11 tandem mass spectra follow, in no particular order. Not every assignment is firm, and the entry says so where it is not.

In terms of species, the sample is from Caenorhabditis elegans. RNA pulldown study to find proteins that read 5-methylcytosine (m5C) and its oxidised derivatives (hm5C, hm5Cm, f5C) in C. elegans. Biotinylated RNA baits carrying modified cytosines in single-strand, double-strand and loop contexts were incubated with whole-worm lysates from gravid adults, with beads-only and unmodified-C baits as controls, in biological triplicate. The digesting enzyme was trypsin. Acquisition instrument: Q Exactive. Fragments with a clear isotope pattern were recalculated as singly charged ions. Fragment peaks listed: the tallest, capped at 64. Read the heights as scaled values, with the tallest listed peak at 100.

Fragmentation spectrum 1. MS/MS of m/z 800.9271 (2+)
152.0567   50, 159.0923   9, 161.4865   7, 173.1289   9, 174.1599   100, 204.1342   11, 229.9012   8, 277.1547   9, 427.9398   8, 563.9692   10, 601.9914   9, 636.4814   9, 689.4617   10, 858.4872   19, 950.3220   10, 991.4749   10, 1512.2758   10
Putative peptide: YIVTEHGIANLWGK 60%
Explained peaks: imm(W) = 159.0923 | y2 = 204.1342 | b2 = 277.1547 | y8 = 858.4872

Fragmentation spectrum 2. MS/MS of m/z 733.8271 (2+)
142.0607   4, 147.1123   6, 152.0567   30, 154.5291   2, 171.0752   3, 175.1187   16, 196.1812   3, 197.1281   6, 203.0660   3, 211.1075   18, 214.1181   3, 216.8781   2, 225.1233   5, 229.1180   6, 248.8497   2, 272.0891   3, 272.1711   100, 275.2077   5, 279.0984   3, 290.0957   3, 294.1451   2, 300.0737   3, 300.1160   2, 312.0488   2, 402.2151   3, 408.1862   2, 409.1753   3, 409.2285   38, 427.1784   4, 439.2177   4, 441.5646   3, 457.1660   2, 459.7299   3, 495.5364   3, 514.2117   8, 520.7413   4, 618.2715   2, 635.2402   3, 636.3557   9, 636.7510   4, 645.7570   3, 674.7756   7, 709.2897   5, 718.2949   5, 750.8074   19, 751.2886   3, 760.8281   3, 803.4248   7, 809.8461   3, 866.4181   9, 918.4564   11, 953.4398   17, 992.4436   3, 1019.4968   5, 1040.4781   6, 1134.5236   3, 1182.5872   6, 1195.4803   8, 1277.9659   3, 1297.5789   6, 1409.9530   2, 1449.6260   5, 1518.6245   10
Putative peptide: [Gln->pyro-Glu]-QLSDSSDDNIHPR 99%
Explained peaks: y1 = 175.1187 | a2 = 197.1281 | internal-SD = 203.0660 | b2 = 225.1233 | internal-SDS-H2O = 272.0891 | y2 = 272.1711 | internal-SDS = 290.0957 | b3-H2O = 294.1451 | b4-H2O = 409.1753 | y3 = 409.2285 | b4 = 427.1784 | b5 = 514.2117 | y9^2+ = 520.7413 | y5 = 636.3557 | y7 = 866.4181 | y8 = 953.4398 | y9 = 1040.4781 | b11 = 1195.4803

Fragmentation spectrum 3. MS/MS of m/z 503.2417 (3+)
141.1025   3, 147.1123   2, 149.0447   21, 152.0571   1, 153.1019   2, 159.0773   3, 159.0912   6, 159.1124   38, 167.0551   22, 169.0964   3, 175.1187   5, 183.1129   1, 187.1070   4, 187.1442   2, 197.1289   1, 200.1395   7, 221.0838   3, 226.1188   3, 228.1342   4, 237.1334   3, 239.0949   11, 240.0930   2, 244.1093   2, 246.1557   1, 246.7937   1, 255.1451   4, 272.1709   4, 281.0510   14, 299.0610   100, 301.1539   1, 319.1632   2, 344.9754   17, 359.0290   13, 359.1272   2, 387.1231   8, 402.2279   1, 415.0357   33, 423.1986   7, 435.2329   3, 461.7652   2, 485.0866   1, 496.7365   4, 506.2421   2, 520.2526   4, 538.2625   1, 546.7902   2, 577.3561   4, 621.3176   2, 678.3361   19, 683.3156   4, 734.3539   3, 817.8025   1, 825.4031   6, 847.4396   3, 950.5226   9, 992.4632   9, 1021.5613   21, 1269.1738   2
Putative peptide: VHADPYFGWYPR 90%
Explained peaks: imm(W) = 159.0912 | y1 = 175.1187 | b2 = 237.1334 | y2-NH3 = 255.1451 | y2 = 272.1709 | b4 = 423.1986 | y3 = 435.2329 | b5 = 520.2526 | y4 = 621.3176 | y5 = 678.3361 | b6 = 683.3156 | y6 = 825.4031

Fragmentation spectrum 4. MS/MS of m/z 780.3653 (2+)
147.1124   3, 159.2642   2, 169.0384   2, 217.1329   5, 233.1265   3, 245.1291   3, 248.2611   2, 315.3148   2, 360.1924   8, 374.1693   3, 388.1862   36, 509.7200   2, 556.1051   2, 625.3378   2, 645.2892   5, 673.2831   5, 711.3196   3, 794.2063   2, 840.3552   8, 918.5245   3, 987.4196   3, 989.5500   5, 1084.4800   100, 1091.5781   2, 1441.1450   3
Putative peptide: QLYAPFEC[Carbamidomethyl]ATTMK 90%
Explained peaks: y1 = 147.1124 | internal-PF-CO = 217.1329 | internal-PF = 245.1291 | internal-PFE = 374.1693 | b3-NH3 = 388.1862 | y6 = 711.3196 | y7 = 840.3552 | y8 = 987.4196 | y9 = 1084.4800

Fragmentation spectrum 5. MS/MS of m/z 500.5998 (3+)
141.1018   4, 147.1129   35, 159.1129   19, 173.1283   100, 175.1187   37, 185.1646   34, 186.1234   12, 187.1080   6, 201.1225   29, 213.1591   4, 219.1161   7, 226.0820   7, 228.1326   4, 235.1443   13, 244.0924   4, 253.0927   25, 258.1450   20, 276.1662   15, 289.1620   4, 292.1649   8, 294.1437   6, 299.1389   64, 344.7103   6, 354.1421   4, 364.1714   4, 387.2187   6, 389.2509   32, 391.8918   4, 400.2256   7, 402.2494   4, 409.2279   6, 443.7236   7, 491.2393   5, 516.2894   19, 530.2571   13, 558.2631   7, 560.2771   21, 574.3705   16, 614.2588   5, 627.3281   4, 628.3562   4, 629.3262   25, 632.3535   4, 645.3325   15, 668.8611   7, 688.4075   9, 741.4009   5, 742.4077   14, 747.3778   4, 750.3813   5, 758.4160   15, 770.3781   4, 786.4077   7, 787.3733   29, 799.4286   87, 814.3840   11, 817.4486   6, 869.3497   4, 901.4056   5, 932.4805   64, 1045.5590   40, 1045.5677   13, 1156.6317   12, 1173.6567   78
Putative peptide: YYKIDENGKITR 99%
Explained peaks: y1 = 175.1187 | y3-H2O^2+ = 186.1234 | b3-H2O^2+ = 219.1161 | internal-EN-H2O = 226.0820 | internal-EN = 244.0924 | y2 = 276.1662 | internal-YK = 292.1649 | a2 = 299.1389 | y6^2+ = 344.7103 | y3 = 389.2509 | y10^3+ = 391.8918 | y7-H2O^2+ = 400.2256 | y7^2+ = 409.2279 | y5 = 574.3705 | y11^2+ = 668.8611 | y6 = 688.4075 | y7-H2O = 799.4286 | y7 = 817.4486 | y8 = 932.4805 | y9 = 1045.5677 | y10-NH3 = 1156.6317 | y10 = 1173.6567

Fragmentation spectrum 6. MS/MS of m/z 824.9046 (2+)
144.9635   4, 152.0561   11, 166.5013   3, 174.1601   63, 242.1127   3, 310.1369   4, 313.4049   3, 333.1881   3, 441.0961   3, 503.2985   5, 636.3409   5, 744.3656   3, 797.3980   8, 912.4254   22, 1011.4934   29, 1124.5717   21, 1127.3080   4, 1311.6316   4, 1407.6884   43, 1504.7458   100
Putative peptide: SGPPDALVDMYGISAR 99%
Explained peaks: b3 = 242.1127 | internal-PPD = 310.1369 | y3 = 333.1881 | y5 = 503.2985 | y14-NH3^2+ = 744.3656 | y7 = 797.3980 | y8 = 912.4254 | y9 = 1011.4934 | y10 = 1124.5717 | y13 = 1407.6884 | y14 = 1504.7458

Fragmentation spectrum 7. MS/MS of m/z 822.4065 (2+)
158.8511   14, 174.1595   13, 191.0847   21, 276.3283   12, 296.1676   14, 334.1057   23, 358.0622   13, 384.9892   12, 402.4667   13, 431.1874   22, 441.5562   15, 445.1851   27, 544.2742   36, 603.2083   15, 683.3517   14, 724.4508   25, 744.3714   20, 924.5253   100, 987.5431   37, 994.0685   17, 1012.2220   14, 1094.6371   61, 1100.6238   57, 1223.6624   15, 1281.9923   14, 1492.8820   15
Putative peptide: SMDSEAVAELHSVLR 90%
Explained peaks: a2 = 191.0847 | b3 = 334.1057 | b6-H2O = 603.2083 | y6 = 724.4508 | y8 = 924.5253 | y10 = 1094.6371 | y11 = 1223.6624

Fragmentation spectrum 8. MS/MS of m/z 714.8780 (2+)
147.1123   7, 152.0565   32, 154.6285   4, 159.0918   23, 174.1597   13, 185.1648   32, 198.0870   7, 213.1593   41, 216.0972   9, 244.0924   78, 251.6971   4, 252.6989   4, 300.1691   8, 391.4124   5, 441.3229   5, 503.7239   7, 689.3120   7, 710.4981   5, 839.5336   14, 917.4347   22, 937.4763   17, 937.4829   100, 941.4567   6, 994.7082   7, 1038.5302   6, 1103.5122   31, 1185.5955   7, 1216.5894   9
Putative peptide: LVLWDINEQGNK 90%
Explained peaks: y1 = 147.1123 | imm(W) = 159.0918 | a2 = 185.1648 | b2 = 213.1593 | y6 = 689.3120 | y8 = 917.4347 | y9 = 1103.5122 | y10 = 1216.5894

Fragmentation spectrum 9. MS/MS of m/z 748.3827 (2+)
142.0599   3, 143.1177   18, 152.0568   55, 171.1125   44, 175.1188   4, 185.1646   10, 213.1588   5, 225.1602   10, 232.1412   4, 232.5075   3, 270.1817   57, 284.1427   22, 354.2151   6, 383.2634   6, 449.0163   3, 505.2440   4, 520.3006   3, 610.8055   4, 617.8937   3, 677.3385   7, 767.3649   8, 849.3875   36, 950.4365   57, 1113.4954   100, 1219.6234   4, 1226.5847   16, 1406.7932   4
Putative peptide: GIVIYTGDNTVMGR 99%
Explained peaks: a2 = 143.1177 | b2 = 171.1125 | y1 = 175.1188 | internal-IV-CO = 185.1646 | internal-IV = 213.1588 | y2 = 232.1412 | b3 = 270.1817 | b4 = 383.2634 | y6 = 677.3385 | y8 = 849.3875 | y9 = 950.4365 | y10 = 1113.4954 | y11 = 1226.5847

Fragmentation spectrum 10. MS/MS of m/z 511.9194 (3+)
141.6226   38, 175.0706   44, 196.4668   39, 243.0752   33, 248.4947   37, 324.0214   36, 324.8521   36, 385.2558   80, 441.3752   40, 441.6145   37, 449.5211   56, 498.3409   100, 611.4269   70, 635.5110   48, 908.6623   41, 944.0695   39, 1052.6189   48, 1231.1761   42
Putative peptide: SDFDDDDIILPLR 90%
Explained peaks: a2 = 175.0706 | y3 = 385.2558 | y4 = 498.3409 | y5 = 611.4269

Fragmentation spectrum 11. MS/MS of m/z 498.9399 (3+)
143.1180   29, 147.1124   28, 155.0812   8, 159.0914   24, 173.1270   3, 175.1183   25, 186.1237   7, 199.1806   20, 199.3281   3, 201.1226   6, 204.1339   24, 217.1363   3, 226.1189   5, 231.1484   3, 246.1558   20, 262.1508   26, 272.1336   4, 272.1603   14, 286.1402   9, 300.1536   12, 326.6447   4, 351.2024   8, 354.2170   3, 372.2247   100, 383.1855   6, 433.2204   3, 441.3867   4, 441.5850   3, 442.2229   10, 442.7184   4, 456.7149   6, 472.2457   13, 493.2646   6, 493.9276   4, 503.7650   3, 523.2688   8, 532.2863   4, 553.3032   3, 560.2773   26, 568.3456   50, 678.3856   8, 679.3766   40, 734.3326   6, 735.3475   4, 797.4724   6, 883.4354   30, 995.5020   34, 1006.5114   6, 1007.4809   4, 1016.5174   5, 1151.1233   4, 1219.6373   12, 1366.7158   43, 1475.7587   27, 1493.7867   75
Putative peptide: KFNVGDRVEVFGK 99%
Explained peaks: y1 = 147.1124 | y2-H2O = 186.1237 | y2 = 204.1339 | y3 = 351.2024 | prec-NH3^3+ = 493.2646 | y9^2+ = 503.7650 | b9^2+ = 523.2688 | y10^2+ = 553.3032 | y6 = 678.3856 | y11 = 1219.6373 | y12 = 1366.7158